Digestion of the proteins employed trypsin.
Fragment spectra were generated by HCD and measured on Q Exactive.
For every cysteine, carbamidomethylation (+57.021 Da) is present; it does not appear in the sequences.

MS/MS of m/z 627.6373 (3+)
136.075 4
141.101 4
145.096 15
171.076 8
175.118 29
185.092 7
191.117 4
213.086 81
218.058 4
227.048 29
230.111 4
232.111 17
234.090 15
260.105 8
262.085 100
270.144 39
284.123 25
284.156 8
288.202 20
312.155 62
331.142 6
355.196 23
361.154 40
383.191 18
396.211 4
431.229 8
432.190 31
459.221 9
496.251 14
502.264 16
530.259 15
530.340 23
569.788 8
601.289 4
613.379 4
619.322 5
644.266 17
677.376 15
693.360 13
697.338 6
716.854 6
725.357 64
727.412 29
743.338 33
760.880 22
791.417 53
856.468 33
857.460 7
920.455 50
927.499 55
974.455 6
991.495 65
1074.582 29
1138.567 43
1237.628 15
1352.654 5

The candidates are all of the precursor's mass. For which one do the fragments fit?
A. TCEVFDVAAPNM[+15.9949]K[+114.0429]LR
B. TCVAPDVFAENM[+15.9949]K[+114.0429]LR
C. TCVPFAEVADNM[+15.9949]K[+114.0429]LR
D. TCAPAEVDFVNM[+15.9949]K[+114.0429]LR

Chosen: B (TCVAPDVFAENM[+15.9949]K[+114.0429]LR). b and y ions matched in the spectrum: 7 for A, 21 for B, 9 for C and 7 for D.

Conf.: very high
Annotated peaks: 175.118 is y1, 288.202 is y2, 530.340 is y3, 677.376 is y4, 791.417 is y5, 396.211 is y5++, 920.455 is y6, 991.495 is y7, 496.251 is y7++, 1138.567 is y8, 569.788 is y8++, 1237.628 is y9, 619.322 is y9++, 1352.654 is y10, 725.357 is y11++, 760.880 is y12++, 262.085 is b2, 361.154 is b3, 432.190 is b4, 644.266 is b6, 743.338 is b7, 613.379 is y4-CH4SO, 927.499 is y7-CH4SO, 974.455 is y7-NH3, 693.360 is y11-CH4SO++, 716.854 is y11-NH3++, 234.090 is a2, 185.092 is int(PD-CO), 213.086 is int(PD), 232.111 is int(CV-CO), 260.105 is int(CV), 284.123 is int(APD), 312.155 is int(PDV), 331.142 is int(CVA), 383.191 is int(VAPD), 459.221 is int(PDVF), 530.259 is int(PDVFA)